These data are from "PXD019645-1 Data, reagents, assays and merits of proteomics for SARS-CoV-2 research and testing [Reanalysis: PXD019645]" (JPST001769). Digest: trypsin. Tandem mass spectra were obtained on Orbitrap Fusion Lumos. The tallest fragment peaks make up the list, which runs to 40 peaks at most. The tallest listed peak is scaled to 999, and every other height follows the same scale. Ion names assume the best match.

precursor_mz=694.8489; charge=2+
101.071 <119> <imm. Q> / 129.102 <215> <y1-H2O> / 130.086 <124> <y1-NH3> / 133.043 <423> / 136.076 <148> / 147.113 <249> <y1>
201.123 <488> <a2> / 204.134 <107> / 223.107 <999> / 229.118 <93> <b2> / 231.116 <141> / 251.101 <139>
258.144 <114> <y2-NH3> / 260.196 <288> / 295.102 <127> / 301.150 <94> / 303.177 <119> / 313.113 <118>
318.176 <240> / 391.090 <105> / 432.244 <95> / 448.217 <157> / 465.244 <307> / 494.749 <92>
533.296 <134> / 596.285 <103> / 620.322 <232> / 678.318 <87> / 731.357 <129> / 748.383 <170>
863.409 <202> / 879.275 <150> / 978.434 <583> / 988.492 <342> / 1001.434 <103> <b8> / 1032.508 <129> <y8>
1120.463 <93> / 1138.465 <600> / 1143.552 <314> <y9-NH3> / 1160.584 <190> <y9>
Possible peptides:
1. DIQEEKEEIQK (90%)
Modified residues: none
Mass error: +0.1 ppm
Intensity explained: 25%
Cleavages seen: 4 of 10